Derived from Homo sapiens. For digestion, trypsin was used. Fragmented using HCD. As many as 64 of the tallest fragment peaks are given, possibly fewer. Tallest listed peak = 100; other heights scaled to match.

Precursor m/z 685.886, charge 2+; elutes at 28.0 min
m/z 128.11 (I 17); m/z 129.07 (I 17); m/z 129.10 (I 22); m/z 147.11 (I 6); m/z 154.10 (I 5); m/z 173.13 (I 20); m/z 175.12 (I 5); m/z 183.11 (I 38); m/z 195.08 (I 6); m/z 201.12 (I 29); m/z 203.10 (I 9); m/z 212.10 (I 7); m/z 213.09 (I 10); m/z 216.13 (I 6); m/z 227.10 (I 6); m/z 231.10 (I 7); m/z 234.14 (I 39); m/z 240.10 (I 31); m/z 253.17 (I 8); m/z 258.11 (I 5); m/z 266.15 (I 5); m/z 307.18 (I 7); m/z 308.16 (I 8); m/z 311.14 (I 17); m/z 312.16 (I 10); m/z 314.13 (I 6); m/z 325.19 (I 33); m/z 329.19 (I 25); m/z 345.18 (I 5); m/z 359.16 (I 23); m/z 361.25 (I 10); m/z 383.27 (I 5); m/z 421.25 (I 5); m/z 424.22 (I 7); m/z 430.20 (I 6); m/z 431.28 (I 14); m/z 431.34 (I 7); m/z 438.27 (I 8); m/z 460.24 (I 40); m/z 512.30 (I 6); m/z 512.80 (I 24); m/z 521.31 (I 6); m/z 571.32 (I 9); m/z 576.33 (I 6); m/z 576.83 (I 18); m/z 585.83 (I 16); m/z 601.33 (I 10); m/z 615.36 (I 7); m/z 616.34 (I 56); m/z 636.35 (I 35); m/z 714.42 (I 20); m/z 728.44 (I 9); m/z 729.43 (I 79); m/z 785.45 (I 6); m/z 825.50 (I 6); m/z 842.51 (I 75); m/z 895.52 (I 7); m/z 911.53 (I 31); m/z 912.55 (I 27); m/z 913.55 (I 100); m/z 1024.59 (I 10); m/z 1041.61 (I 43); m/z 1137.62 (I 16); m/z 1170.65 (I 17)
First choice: VTEQALLRPQ(+0.98)SK - very strong, 99%
Modified residues: deamidation on Q10
Calculated mass: 1369.7565 Da
Backbone bonds with an ion: 10 of 11
Protein: Pleckstrin homology domain-containing family A member 1 (PLEKHA1, Q9HB21)
Location: 370-381
Species: Homo sapiens
Fragment matches:
m/z 128.11 (I 17) <none>; m/z 129.07 (I 17) <none>; m/z 129.10 (I 22) <y1-18>; m/z 147.11 (I 6) <y1>; m/z 154.10 (I 5) <none>; m/z 173.13 (I 20) <a2>; m/z 175.12 (I 5) <none>; m/z 183.11 (I 38) <b2-18>; m/z 195.08 (I 6) <none>; m/z 201.12 (I 29) <b2>; m/z 203.10 (I 9) <int. TE-28>; m/z 212.10 (I 7) <none>; m/z 213.09 (I 10) <int. TE-18>; m/z 216.13 (I 6) <y2-18>; m/z 227.10 (I 6) <int. PQ(+0.98)>; m/z 231.10 (I 7) <int. TE>; m/z 234.14 (I 39) <y2>; m/z 240.10 (I 31) <int. EQ-18>; m/z 253.17 (I 8) <none>; m/z 258.11 (I 5) <int. EQ>; m/z 266.15 (I 5) <none>; m/z 307.18 (I 7) <none>; m/z 308.16 (I 8) <none>; m/z 311.14 (I 17) <none>; m/z 312.16 (I 10) <b3-18>; m/z 314.13 (I 6) <int. PQ(+0.98)S>; m/z 325.19 (I 33) <none>; m/z 329.19 (I 25) <none>; m/z 345.18 (I 5) <y3-18>; m/z 359.16 (I 23) <int. TEQ>; m/z 361.25 (I 10) <none>; m/z 383.27 (I 5) <int. LLR>; m/z 421.25 (I 5) <none>; m/z 424.22 (I 7) <none>; m/z 430.20 (I 6) <int. TEQA>; m/z 431.28 (I 14) <none>; m/z 431.34 (I 7) <none>; m/z 438.27 (I 8) <none>; m/z 460.24 (I 40) <y4>; m/z 512.30 (I 6) <y9-18^2>; m/z 512.80 (I 24) <y9-17^2>; m/z 521.31 (I 6) <y9^2>; m/z 571.32 (I 9) <none>; m/z 576.33 (I 6) <none>; m/z 576.83 (I 18) <y10-18^2>; m/z 585.83 (I 16) <y10^2>; m/z 601.33 (I 10) <none>; m/z 615.36 (I 7) <none>; m/z 616.34 (I 56) <y5>; m/z 636.35 (I 35) <y11^2>; m/z 714.42 (I 20) <none>; m/z 728.44 (I 9) <none>; m/z 729.43 (I 79) <y6>; m/z 785.45 (I 6) <none>; m/z 825.50 (I 6) <none>; m/z 842.51 (I 75) <y7>; m/z 895.52 (I 7) <none>; m/z 911.53 (I 31) <b8>; m/z 912.55 (I 27) <none>; m/z 913.55 (I 100) <y8>; m/z 1024.59 (I 10) <none>; m/z 1041.61 (I 43) <y9>; m/z 1137.62 (I 16) <b10>; m/z 1170.65 (I 17) <y10>